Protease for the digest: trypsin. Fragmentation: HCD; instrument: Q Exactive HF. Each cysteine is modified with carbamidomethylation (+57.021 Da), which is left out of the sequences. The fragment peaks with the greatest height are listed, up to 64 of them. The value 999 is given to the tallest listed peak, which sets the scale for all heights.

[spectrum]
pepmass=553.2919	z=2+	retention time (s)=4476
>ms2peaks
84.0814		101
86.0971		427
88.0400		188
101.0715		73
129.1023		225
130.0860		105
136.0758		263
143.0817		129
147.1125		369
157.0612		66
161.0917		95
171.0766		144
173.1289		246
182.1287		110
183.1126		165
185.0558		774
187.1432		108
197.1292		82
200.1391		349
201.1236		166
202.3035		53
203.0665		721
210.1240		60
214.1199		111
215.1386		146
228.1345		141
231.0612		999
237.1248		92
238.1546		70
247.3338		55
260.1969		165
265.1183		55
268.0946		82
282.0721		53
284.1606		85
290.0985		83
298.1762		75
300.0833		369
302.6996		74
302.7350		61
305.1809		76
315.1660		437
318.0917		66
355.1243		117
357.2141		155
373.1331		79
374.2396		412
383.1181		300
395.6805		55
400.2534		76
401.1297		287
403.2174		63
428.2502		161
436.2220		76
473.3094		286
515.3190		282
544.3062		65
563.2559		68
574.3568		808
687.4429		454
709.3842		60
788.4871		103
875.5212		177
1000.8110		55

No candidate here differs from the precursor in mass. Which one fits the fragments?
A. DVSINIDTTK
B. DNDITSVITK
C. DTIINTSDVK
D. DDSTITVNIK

Answer: D
b and y ions with a match: 1 for A, 1 for B, 1 for C and 10 for D.

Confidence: 99%
Assigned peaks: {"Imm-K-NH3": 84.0814, "Imm-L/I": 86.0971, "a1": 88.0400, "y1-H2O": 129.1023, "y1-NH3": 130.0860, "y1": 147.1125, "int TV-CO": 173.1289, "int TV-H2O": 183.1126, "int TI-CO": 187.1432, "int TI-H2O": 197.1292, "int NI-CO": 200.1391, "int TV": 201.1236, "a2": 203.0665, "int VN": 214.1199, "int TI": 215.1386, "int NI": 228.1345, "b2": 231.0612, "y2": 260.1969, "a3": 290.0985, "b3-H2O": 300.0833, "int TVN": 315.1660, "b3": 318.0917, "y3-NH3": 357.2141, "y3": 374.2396, "b4-H2O": 401.1297, "int STIT": 403.2174, "int ITVN": 428.2502, "y4": 473.3094, "y5": 574.3568, "y6": 687.4429, "y7": 788.4871, "y8": 875.5212}